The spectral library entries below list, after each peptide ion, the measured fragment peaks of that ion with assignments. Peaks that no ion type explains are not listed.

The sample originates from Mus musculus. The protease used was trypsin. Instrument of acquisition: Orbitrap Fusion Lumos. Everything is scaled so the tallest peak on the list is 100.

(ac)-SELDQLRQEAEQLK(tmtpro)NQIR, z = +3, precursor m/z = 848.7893
101.071[25] [Q immonium] / 102.056[34] [a1+] / 112.088[16] [R-NH3 immonium] / 158.093[15] [y1-NH3+] / 175.120[100] [y1+] / 241.083[57] [b2-H2O+]
259.091[17] [b2+] / 288.205[15] [y2+] / 305.217[19] [cleaved tag] / 372.179[40] [b3+] / 487.207[23] [b4+] / 530.309[22] [y4+]
702.428[22] [y9++] / 830.971[15] [y11++] / 884.450[23] [b7+] / 900.508[20] [y12-NH3++] / 1141.562[27] [b9+] / 1341.637[25] [b11+]
1469.710[15] [b12+]
Confidence: fairly confident, 90%

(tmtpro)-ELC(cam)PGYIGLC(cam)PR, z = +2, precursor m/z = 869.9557
136.076[44] [Y immonium] / 158.093[21] [y1-NH3+] / 175.120[56] [y1+] / 255.146[23] [y2-NH3+] / 272.172[29] [y2+] / 305.214[79] [cleaved tag]
406.266[32] [a1+] / 434.261[67] [b1+] / 547.344[17] [b2+] / 602.304[20] [y5+] / 679.382[37] [a3+] / 707.376[100] [b3+]
861.461[19] [b5+] / 1032.531[82] [y9+] / 1192.557[21] [y10+] / 1305.667[21] [y11+] / 1306.660[24] [y11+ isotope]
Confidence: confident, 99%

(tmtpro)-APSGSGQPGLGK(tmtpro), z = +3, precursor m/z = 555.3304
101.071[16] [Q immonium] / 145.062[11] [int SG] / 155.082[60] [int PG] / 186.088[10] [int GQ] / 305.216[32] [cleaved tag] / 348.257[17] [a1+]
376.254[100] [b1+] / 451.321[64] [y1+] / 508.345[97] [y2+] / 560.341[17] [b3+] / 617.360[35] [b4+] / 621.429[10] [y3+]
678.455[64] [y4+] / 686.389[9] [b5-H2O+] / 704.395[19] [b5+] / 761.424[10] [b6+] / 775.503[28] [y5+] / 861.476[13] [a7+]
889.482[28] [b7+]
Confidence: confident, 99%

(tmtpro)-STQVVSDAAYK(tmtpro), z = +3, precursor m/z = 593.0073
101.072[4] [Q immonium] / 136.076[15] [Y immonium] / 159.077[2] [int DA-CO] / 169.099[1] [int VS-H2O] / 171.151[3] [int VV-CO] / 175.072[2] [int SD-CO]
187.073[2] [int DA] / 187.108[2] [int VS] / 199.144[2] [int VV] / 203.068[6] [int SD] / 274.105[7] [int SDA] / 284.127[4] [int VSD-H2O]
302.136[3] [int VSD] / 305.215[5] [cleaved tag] / 307.695[1] [y2++] / 345.144[2] [int SDAA] / 392.247[5] [b1+] / 451.323[42] [y1+]
475.286[7] [b2-H2O+] / 493.296[12] [b2+] / 603.346[6] [b3-H2O+] / 614.386[40] [y2+] / 621.355[100] [b3+] / 685.424[15] [y3+]
692.430[11] [a4+] / 703.398[2] [b4-NH3+] / 720.424[77] [b4+] / 756.460[6] [y4+] / 819.492[8] [b5+] / 871.490[2] [y5+]
888.522[1] [b6-H2O+] / 958.521[4] [y6+] / 1021.551[4] [b7+] / 1092.582[1] [b8+]
Confidence: confident, 99%

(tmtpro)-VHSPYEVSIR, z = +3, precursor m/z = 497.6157
102.055[3] [E immonium] / 110.072[100] [H immonium] / 136.076[9] [Y immonium] / 157.098[5] [int SP-CO] / 158.093[5] [y1-NH3+] / 173.129[4] [int SI-CO]
175.120[19] [y1+] / 183.114[3] [int SI-H2O] / 185.093[3] [int SP] / 201.123[4] [int SI] / 225.100[4] [int HS] / 233.130[18] [int PY-CO]
261.125[8] [int PY] / 265.120[3] [int YE-CO] / 271.176[27] [b2++] / 293.115[5] [int YE] / 305.216[13] [cleaved tag] / 305.687[6] [b3-H2O++]
314.693[9] [b3++] / 354.214[3] [b4-H2O++] / 358.207[3] [y3-NH3+] / 363.221[4] [b4++] / 375.236[8] [y3+] / 376.290[23] [a1+]
390.167[10] [int PYE] / 404.285[81] [b1+] / 474.306[20] [y4+] / 477.199[2] [int SPYE] / 489.238[3] [int PYEV] / 513.349[6] [a2+]
535.276[4] [y9-H2O++] / 541.343[14] [b2+] / 585.338[4] [y5-H2O+] / 600.387[4] [a3+] / 603.348[30] [y5+] / 610.366[4] [b3-H2O+]
628.374[6] [b3+] / 766.404[37] [y6+] / 845.451[2] [y7-H2O+] / 863.466[37] [y7+] / 950.501[8] [y8+] / 1069.549[4] [y9-H2O+]
Confidence: confident, 99%

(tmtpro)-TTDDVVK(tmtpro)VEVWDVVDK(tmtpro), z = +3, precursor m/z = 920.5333
159.092[19] [W immonium] / 305.217[55] [cleaved tag] / 406.265[19] [b1+] / 451.320[100] [y1+] / 566.344[26] [y2+] / 684.407[16] [b7++]
733.949[20] [b8++] / 737.370[39] [b4+] / 836.436[19] [b5+] / 935.506[16] [b6+] / 1065.612[20] [y6+]
Confidence: confident, 99%